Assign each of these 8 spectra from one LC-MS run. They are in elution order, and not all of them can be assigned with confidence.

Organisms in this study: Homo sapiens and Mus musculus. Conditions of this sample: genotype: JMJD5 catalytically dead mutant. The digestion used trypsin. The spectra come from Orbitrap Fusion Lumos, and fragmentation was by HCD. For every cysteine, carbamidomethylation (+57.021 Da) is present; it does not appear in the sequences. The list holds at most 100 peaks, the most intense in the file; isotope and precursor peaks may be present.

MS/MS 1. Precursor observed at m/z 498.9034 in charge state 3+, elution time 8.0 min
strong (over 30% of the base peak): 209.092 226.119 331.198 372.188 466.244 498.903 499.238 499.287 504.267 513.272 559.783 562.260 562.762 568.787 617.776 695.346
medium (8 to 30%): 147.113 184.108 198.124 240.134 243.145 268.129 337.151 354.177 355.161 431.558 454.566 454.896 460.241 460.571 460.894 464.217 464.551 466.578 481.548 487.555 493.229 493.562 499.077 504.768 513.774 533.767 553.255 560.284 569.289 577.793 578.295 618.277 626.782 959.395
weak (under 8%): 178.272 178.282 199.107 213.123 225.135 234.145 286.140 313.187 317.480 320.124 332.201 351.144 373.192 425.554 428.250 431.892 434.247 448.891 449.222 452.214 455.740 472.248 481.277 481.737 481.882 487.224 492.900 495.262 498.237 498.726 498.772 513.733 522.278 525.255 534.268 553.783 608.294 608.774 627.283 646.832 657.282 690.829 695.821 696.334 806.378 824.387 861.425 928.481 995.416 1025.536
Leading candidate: NKEPGVERSS(ph)PSK
How sure: 0.85
Runners-up: NKEPGVERS(ph)SPSK 0.15
The peaks do not settle the modification site.
Error: +0.6 ppm
Share of listed intensity explained: 58%
Protein match: Breast cancer type 1 susceptibility protein (BRCA1, P38398)
Position in protein: 1488-1500
Annotation, taking the likeliest candidate:
| m/z | ion |
|---|---|
| 147.113 | y1 |
| 225.135 | b2-18 |
| 226.119 | b2-17 |
| 234.145 | y2 |
| 243.145 | b2 |
| 268.129 | int. GVE-18 |
| 286.140 | int. GVE |
| 313.187 | y3-18 |
| 331.198 | y3 |
| 332.201 | y3 13C |
| 354.177 | b3-18 |
| 355.161 | b3-17 |
| 372.188 | b3 |
| 373.192 | b3 13C |
| 452.214 | b4-17 |
| 455.740 | b8(2+) |
| 466.244 | prec-98(3+) |
| 466.578 | prec-98(3+) 13C |
| 472.248 | int. VERS |
| 492.900 | prec-18(3+) |
| 493.229 | prec-17(3+) |
| 493.562 | prec-17(3+) 13C |
| 498.903 | prec(3+) |
| 499.238 | prec(3+) 13C |
| 513.272 | y10-98(2+) |
| 513.733 | y9(2+) |
| 513.774 | y10-98(2+) 13C |
| 533.767 | b10-98(2+) |
| 534.268 | b10-98(2+) 13C |
| 553.255 | y10-18(2+) |
| 562.260 | y10(2+) |
| 562.762 | y10(2+) 13C |
| 577.793 | y11-98(2+) |
| 578.295 | y11-98(2+) 13C |
| 617.776 | y11-18(2+) |
| 618.277 | y11-18(2+) 13C |
| 626.782 | y11(2+) |
| 627.283 | y11(2+) 13C |
| 690.829 | y12(2+) |
| 928.481 | y9-98 |
| 1025.536 | y10-98 |

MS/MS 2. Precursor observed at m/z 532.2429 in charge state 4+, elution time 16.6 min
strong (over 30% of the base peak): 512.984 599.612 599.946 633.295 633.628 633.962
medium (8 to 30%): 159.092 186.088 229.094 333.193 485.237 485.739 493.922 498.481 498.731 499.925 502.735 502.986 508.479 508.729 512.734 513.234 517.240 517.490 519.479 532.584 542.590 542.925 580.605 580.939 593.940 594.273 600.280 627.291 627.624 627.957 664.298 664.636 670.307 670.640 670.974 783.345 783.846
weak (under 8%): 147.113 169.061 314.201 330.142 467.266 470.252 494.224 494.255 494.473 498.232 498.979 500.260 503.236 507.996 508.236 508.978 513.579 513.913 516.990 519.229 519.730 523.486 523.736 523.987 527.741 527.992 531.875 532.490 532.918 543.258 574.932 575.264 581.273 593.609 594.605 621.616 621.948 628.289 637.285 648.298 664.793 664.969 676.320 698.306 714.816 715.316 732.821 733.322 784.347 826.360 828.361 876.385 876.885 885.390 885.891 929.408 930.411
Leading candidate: (carb)-GQTGNSSRGPGDGGNRDHWK
How sure: 0.55
Annotation:
| m/z | ion |
|---|---|
| 147.113 | y1 |
| 159.092 | immonium W |
| 229.094 | b2 |
| 330.142 | b3 |
| 333.193 | y2 |
| 470.252 | y3 |
| 485.237 | y8(2+) |
| 485.739 | y8(2+) 13C |
| 512.734 | b11-18(2+) |
| 513.234 | b11-18(2+) 13C |
| 513.579 | y14(3+) |
| 513.913 | y14(3+) 13C |
| 527.741 | prec-18(4+) |
| 527.992 | prec-17(4+) |
| 542.590 | y15(3+) |
| 542.925 | y15(3+) 13C |
| 543.258 | y15(3+) 13C2 |
| 580.605 | y16(3+) |
| 580.939 | y16(3+) 13C |
| 581.273 | y16(3+) 13C2 |
| 599.612 | y17(3+) |
| 599.946 | y17(3+) 13C |
| 600.280 | y17(3+) 13C2 |
| 633.295 | y18(3+) |
| 633.628 | y18(3+) 13C |
| 633.962 | y18(3+) 13C2 |
| 648.298 | y12(2+) |

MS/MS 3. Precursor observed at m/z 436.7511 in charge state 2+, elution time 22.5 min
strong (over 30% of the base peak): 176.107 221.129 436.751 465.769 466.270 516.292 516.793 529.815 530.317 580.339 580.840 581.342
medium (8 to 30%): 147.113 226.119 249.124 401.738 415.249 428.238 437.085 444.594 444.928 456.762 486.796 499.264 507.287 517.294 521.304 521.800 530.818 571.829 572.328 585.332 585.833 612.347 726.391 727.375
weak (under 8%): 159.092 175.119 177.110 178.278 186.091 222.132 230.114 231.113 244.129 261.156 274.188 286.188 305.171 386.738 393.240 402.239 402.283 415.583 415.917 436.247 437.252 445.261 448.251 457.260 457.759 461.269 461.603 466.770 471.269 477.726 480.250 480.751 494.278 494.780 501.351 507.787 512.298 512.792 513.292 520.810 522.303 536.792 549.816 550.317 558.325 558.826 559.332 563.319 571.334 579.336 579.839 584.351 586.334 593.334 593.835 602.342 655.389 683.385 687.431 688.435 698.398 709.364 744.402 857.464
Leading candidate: (carb)-LRGEINK
How sure: 0.30
Annotation:
| m/z | ion |
|---|---|
| 147.113 | y1 |
| 244.129 | y2-17 |
| 261.156 | y2 |
| 428.238 | prec-17(2+) |
| 436.751 | prec(2+) |
| 437.252 | prec(2+) 13C |
| 471.269 | a4 |
| 499.264 | b4 |
| 584.351 | a5 |
| 612.347 | b5 |
| 698.398 | y6-18 |
| 709.364 | b6-17 |
| 726.391 | b6 |

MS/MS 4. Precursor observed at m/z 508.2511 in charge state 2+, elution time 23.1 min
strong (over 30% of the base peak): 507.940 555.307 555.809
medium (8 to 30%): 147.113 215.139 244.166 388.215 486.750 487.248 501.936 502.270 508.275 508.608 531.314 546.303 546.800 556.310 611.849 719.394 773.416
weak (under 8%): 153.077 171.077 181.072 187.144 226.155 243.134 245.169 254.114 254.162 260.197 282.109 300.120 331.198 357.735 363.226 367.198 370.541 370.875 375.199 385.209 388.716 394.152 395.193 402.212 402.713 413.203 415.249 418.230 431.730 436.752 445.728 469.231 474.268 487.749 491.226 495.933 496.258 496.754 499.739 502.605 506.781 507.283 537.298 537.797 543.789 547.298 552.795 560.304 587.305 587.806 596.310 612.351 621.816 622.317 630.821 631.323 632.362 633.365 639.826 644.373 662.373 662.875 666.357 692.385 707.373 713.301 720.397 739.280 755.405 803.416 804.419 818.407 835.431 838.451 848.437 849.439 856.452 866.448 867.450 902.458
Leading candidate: (carb)-HQFGNEIK
How sure: 0.40
Annotation:
| m/z | ion |
|---|---|
| 147.113 | y1 |
| 153.077 | a1 |
| 181.072 | b1 |
| 260.197 | y2 |
| 499.739 | prec-17(2+) |
| 560.304 | y5 |
| 707.373 | y6 |
| 739.280 | b6-17 |
| 818.407 | y7-17 |
| 835.431 | y7 |

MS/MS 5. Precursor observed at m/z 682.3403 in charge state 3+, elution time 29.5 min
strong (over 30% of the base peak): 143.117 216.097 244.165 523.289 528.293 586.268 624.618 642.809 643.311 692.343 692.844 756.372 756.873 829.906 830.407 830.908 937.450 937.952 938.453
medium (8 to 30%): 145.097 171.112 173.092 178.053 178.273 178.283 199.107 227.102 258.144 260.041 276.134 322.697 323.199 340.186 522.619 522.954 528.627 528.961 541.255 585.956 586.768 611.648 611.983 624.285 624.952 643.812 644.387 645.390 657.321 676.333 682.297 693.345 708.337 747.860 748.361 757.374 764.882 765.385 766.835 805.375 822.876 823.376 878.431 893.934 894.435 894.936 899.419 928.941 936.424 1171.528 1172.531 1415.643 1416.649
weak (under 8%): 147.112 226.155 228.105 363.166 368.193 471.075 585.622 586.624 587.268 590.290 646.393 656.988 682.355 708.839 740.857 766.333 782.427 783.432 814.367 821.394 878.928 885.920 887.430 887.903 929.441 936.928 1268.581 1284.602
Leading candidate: GISQFQVLGSQSRDCHPK as its M+1 isotope
How sure: 0.99
Share of listed intensity explained: 57%
Protein match: AT-rich interactive domain-containing protein 5B (ARID5B, Q14865)
Position in protein: 936-953
Annotation:
| m/z | ion |
|---|---|
| 143.117 | a2 |
| 147.112 | y1 |
| 171.112 | b2 |
| 226.155 | y2-18 |
| 244.165 | y2 |
| 258.144 | b3 |
| 363.166 | int. SQF |
| 368.193 | b4-18 |
| 541.255 | y4 |
| 586.268 | y10(2+) |
| 586.768 | y10(2+) 13C |
| 587.268 | y10(2+) 13C2 |
| 642.809 | y11(2+) |
| 643.311 | y11(2+) 13C |
| 643.812 | y11(2+) 13C2 |
| 676.333 | prec-17(3+) |
| 692.343 | y12(2+) |
| 692.844 | y12(2+) 13C |
| 693.345 | y12(2+) 13C2 |
| 747.860 | y13-17(2+) |
| 748.361 | y13-17(2+) 13C |
| 756.372 | y13(2+) |
| 756.873 | y13(2+) 13C |
| 757.374 | y13(2+) 13C2 |
| 821.394 | y14-17(2+) |
| 829.906 | y14(2+) |
| 830.407 | y14(2+) 13C |
| 830.908 | y14(2+) 13C2 |
| 893.934 | y15(2+) |
| 894.435 | y15(2+) 13C |
| 894.936 | y15(2+) 13C2 |
| 899.419 | y7 |
| 928.941 | y16-17(2+) |
| 929.441 | y16-17(2+) 13C |
| 937.450 | y16(2+) |
| 937.952 | y16(2+) 13C |
| 938.453 | y16(2+) 13C2 |
| 1171.528 | y10 |
| 1172.531 | y10 13C |
| 1284.602 | y11 |

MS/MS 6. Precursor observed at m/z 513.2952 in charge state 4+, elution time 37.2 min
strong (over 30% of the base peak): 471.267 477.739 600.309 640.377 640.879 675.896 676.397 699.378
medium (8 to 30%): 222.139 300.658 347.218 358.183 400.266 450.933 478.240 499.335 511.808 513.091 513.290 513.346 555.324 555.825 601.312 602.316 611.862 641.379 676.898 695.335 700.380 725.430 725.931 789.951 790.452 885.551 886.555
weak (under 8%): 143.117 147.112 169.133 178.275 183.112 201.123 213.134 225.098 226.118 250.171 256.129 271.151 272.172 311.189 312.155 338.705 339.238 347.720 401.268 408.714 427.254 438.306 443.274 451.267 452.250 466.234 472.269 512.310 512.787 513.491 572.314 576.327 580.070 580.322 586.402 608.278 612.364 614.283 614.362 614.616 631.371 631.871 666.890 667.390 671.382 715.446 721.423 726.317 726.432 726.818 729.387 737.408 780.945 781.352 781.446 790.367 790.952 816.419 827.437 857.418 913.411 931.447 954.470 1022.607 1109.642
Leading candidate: RNSIEVAGLSHGLEGLRLK as its M+1 isotope
How sure: 0.99
Share of listed intensity explained: 70%
Protein match: Tyrosine-protein phosphatase non-receptor type 21 (PTPN21, Q16825)
Position in protein: 635-653
Annotation:
| m/z | ion |
|---|---|
| 147.112 | y1 |
| 183.112 | int. SI-18 |
| 201.123 | int. SI |
| 225.098 | int. SH |
| 271.151 | b2 |
| 300.658 | b5(2+) |
| 358.183 | b3 |
| 427.254 | y12(3+) |
| 443.274 | a4 |
| 450.933 | y13(3+) |
| 451.267 | y13(3+) 13C |
| 471.267 | b4 |
| 472.269 | b4 13C |
| 555.324 | y10(2+) |
| 555.825 | y10(2+) 13C |
| 572.314 | a5 |
| 586.402 | y5 |
| 600.309 | b5 |
| 601.312 | b5 13C |
| 602.316 | b5 13C2 |
| 611.862 | y11(2+) |
| 612.364 | y11(2+) 13C |
| 631.371 | y12-18(2+) |
| 631.871 | y12-18(2+) 13C |
| 640.377 | y12(2+) |
| 640.879 | y12(2+) 13C |
| 641.379 | y12(2+) 13C2 |
| 666.890 | y13-18(2+) |
| 667.390 | y13-18(2+) 13C |
| 671.382 | a6 |
| 675.896 | y13(2+) |
| 676.397 | y13(2+) 13C |
| 676.898 | y13(2+) 13C2 |
| 699.378 | b6 |
| 700.380 | b6 13C |
| 715.446 | y6 |
| 725.430 | y14(2+) |
| 725.931 | y14(2+) 13C |
| 726.432 | y14(2+) 13C2 |
| 780.945 | y15-18(2+) |
| 781.446 | y15-18(2+) 13C |
| 789.951 | y15(2+) |
| 790.452 | y15(2+) 13C |
| 790.952 | y15(2+) 13C2 |
| 827.437 | b8 |
| 885.551 | y8 |
| 886.555 | y8 13C |
| 1022.607 | y9 |
| 1109.642 | y10 |

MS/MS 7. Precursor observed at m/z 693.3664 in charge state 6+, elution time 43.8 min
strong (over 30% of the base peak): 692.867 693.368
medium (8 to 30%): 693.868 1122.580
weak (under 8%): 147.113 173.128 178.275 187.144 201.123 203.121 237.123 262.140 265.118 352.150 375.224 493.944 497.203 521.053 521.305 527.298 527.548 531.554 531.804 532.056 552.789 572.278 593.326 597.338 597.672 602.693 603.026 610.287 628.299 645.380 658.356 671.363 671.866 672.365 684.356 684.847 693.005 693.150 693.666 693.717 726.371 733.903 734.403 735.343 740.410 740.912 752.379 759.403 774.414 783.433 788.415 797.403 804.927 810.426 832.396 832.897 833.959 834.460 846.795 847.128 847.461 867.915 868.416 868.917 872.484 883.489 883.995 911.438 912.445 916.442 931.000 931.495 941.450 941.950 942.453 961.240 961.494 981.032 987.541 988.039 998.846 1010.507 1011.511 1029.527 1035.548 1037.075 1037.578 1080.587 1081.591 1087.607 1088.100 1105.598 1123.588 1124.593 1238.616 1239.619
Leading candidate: VTLGTQPTVLRTFRSLSTTNVFACSDRPTVIYSSNHK as its M+1 isotope
How sure: 0.90
Share of listed intensity explained: 7%
Annotation:
| m/z | ion |
|---|---|
| 147.113 | y1 |
| 173.128 | a2 |
| 201.123 | b2 |
| 572.278 | y5 |
| 735.343 | y6 |
| 752.379 | y13(2+) |
| 832.396 | y14(2+) |
| 832.897 | y14(2+) 13C |
| 867.915 | y15(2+) |
| 868.416 | y15(2+) 13C |
| 868.917 | y15(2+) 13C2 |
| 941.450 | y16(2+) |
| 941.950 | y16(2+) 13C |
| 942.453 | y16(2+) 13C2 |
| 1087.607 | b20(2+) |
| 1088.100 | b20(2+) 13C |

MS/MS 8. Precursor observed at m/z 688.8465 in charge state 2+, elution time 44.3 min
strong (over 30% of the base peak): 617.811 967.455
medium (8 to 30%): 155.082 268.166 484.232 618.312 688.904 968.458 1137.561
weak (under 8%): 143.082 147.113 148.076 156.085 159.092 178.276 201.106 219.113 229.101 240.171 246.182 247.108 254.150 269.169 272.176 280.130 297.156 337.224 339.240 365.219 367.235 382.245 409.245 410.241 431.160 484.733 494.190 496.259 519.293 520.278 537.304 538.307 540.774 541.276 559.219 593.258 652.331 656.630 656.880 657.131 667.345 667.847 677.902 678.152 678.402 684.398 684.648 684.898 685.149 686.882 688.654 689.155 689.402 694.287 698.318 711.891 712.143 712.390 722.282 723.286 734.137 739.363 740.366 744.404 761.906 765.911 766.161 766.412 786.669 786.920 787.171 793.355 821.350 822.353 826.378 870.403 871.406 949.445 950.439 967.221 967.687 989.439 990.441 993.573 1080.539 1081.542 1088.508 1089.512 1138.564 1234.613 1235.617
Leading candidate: (carb)-VPGLPMSDQYVK
How sure: 0.90
Error: -1.6 ppm
Share of listed intensity explained: 79%
Protein match: AP-3 complex subunit delta-1 (AP3D1, O14617)
Position in protein: 715-726
Annotation:
| m/z | ion |
|---|---|
| 143.082 | b1 |
| 147.113 | y1 |
| 155.082 | int. PG |
| 156.085 | int. PG 13C |
| 201.106 | int. PM-28 |
| 229.101 | int. PM |
| 246.182 | y2 |
| 268.166 | int. PGL |
| 269.169 | int. PGL 13C |
| 297.156 | b3 |
| 365.219 | int. PGLP |
| 382.245 | a4 |
| 409.245 | y3 |
| 410.241 | b4 |
| 431.160 | int. PMSD |
| 484.232 | y8(2+) |
| 484.733 | y8(2+) 13C |
| 494.190 | int. SDQY |
| 496.259 | int. PGLPM |
| 519.293 | y4-18 |
| 520.278 | y4-17 |
| 537.304 | y4 |
| 538.307 | y4 13C |
| 540.774 | y9(2+) |
| 541.276 | y9(2+) 13C |
| 559.219 | int. PMSDQ |
| 617.811 | y11(2+) |
| 618.312 | y11(2+) 13C |
| 652.331 | y5 |
| 722.282 | int. PMSDQY |
| 723.286 | int. PMSDQY 13C |
| 739.363 | y6 |
| 740.366 | y6 13C |
| 870.403 | y7 |
| 871.406 | y7 13C |
| 949.445 | y8-18 |
| 967.455 | y8 |
| 968.458 | y8 13C |
| 1080.539 | y9 |
| 1081.542 | y9 13C |
| 1137.561 | y10 |
| 1138.564 | y10 13C |
| 1234.613 | y11 |
| 1235.617 | y11 13C |